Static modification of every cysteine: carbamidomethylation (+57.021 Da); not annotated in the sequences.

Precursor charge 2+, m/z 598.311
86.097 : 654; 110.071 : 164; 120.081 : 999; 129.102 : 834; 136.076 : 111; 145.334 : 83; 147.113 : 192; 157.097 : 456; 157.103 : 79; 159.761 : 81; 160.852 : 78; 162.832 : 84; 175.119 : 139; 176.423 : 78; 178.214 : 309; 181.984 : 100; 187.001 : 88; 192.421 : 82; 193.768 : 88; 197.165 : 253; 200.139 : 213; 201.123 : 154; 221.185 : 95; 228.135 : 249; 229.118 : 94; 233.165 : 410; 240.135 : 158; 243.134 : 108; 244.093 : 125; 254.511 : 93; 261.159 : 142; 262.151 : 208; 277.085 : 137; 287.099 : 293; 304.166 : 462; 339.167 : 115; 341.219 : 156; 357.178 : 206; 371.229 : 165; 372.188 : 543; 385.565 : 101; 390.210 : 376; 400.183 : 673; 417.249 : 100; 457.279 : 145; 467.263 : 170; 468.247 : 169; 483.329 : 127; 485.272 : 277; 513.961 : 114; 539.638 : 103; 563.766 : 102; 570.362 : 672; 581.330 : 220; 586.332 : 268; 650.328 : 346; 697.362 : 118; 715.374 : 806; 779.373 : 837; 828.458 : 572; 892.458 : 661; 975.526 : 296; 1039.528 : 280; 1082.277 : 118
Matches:
1) LLGSNLT[Phospho]LER, probability 0.55
2) LLGS[Phospho]NLTLER, probability 0.40
Peak assignments (top candidate):
imm(L/I) 86.097
y1 175.119
y2 304.166
b4 371.229
int LGSN 372.188
y3 417.249
a5 457.279
b5-H2O 467.263
b5-NH3 468.247
b5 485.272
b6-NH3 581.330
b7 779.373
b8 892.458

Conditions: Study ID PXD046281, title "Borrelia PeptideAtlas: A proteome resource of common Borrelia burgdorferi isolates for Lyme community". The sample originates from Borreliella burgdorferi. Recorded for this sample: run type: fraction series; strain: B31-5A4; extract: total proteome, high pH reversed-phase fractionation; fraction: fraction 3.